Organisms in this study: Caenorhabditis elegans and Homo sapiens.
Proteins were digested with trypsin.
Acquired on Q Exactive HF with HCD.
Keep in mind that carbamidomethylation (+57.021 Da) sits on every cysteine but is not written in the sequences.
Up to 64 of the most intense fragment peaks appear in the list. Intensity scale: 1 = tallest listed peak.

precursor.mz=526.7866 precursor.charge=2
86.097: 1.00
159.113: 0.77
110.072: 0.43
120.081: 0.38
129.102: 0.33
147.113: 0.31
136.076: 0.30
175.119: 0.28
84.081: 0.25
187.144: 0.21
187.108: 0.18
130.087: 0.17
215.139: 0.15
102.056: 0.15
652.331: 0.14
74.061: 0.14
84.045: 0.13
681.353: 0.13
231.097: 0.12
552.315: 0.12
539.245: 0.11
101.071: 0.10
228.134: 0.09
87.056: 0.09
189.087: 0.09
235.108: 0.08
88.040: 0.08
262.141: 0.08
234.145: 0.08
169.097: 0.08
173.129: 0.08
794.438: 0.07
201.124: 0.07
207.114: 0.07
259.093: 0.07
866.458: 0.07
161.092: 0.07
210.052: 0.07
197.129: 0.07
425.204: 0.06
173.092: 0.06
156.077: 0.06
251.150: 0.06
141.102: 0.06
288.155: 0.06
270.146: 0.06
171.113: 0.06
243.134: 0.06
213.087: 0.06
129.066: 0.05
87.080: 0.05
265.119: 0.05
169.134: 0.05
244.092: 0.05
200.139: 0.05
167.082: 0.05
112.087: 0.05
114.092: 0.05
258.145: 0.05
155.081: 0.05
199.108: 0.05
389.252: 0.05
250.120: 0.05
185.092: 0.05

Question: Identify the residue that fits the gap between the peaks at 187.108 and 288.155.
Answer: Gap: 101.047 | Match: threonine (T) | Residue mass: 101.048

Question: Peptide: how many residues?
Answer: A total of 9 residues.

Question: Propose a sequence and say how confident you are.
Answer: SVTIINYDK [near certain]

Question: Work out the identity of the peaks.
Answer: 86.097 is L/I immonium, 159.113 is a(2), 129.102 is y(1)-H2O, 147.113 is y(1), 136.076 is Y immonium, 84.081 is K-NH3 immonium, 187.108 is b(2), 130.087 is y(1)-NH3, 652.331 is y(5), 74.061 is T immonium, 539.245 is y(4), 87.056 is N immonium, 88.040 is D immonium, 262.141 is y(2), 169.097 is b(2)-H2O, 866.458 is y(7), 425.204 is y(3), 288.155 is b(3), 270.146 is b(3)-H2O

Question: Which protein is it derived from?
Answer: Nuclear RNAi defective-3 protein (nrde-3, Q21691, Caenorhabditis elegans), residues 608 to 616.

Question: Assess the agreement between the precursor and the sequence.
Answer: Using the theoretical m/z of 526.7848, one obtains an error of +3.5 ppm.

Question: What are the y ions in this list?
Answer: y1, y2, y3, y4, y5 and y7.

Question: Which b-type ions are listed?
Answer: b2 and b3.